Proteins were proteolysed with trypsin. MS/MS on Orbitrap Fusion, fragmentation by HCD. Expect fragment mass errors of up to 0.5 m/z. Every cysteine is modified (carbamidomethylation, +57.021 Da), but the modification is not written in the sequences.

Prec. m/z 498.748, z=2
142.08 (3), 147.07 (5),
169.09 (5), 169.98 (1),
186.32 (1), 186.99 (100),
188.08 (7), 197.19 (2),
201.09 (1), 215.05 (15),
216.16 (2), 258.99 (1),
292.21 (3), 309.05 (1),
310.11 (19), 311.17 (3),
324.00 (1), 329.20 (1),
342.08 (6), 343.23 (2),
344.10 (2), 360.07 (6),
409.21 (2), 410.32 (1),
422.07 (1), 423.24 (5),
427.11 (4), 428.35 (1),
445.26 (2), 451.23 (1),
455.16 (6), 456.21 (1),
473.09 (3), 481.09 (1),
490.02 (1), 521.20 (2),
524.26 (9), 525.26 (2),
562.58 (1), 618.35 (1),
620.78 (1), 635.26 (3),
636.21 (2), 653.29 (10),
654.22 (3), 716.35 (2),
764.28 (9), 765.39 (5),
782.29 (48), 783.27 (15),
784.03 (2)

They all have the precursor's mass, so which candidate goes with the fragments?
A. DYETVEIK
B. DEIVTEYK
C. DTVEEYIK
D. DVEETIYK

D, namely DVEETIYK. In terms of matched b and y ions, the counts are 2 for A, 2 for B, 3 for C and 9 for D.

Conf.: high
Peak assignments:
m/z 186.99: a2+
m/z 782.29: y6+
m/z 310.11: y2+
m/z 783.27: y6+ isotope
m/z 215.05: b2+
m/z 653.29: y5+
m/z 764.28: y6-H2O+
m/z 524.26: y4+
m/z 455.16: b4-H2O+
m/z 423.24: y3+
m/z 147.07: y1+
m/z 654.22: y5+ isotope
m/z 292.21: y2-H2O+
m/z 473.09: b4+
m/z 635.26: y5-H2O+
m/z 344.10: b3+
m/z 525.26: y4+ isotope
m/z 456.21: b4-H2O+ isotope